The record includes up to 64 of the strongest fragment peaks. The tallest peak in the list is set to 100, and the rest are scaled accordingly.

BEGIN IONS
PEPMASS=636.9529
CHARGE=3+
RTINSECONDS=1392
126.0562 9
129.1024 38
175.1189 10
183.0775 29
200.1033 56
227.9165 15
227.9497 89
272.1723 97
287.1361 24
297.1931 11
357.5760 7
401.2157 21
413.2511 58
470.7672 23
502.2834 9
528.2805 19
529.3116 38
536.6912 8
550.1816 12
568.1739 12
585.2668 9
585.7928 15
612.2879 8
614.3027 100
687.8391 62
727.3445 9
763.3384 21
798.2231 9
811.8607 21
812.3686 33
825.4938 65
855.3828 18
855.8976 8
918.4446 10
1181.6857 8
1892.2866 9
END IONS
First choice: AQSPC(+47.98)FGDDDPAKKEPR - highly likely, 90%
Mods: trioxidation on C5
Measured neutral mass: 1907.837 Da
Residues whose order the peaks leave open: A1-Q2, P11-K13
Ion assignments: 175.12 -> y1, 183.08 -> b2-NH3, 200.10 -> b2, 272.17 -> y2, 287.14 -> b3, 297.19 -> internal PAK, 401.22 -> y3, 413.25 -> y7^2, 470.77 -> y8^2, 528.28 -> y9^2, 529.31 -> y4, 568.17 -> internal PC(+47.98)FGD, 585.79 -> y10^2, 614.30 -> y11^2, 687.84 -> y12^2, 763.34 -> y13^2, 811.86 -> y14^2, 812.37 -> y14^2 13C, 825.49 -> y7, 855.38 -> y15^2

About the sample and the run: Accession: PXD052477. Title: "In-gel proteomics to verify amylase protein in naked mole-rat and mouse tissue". The study's record names Mus musculus and Heterocephalus glaber. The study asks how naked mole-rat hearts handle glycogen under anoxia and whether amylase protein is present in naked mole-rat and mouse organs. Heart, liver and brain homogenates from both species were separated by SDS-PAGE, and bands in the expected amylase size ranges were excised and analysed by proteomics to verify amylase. Enzyme: trypsin. Tandem mass spectra were obtained on Orbitrap Exploris 480 by means of HCD fragmentation.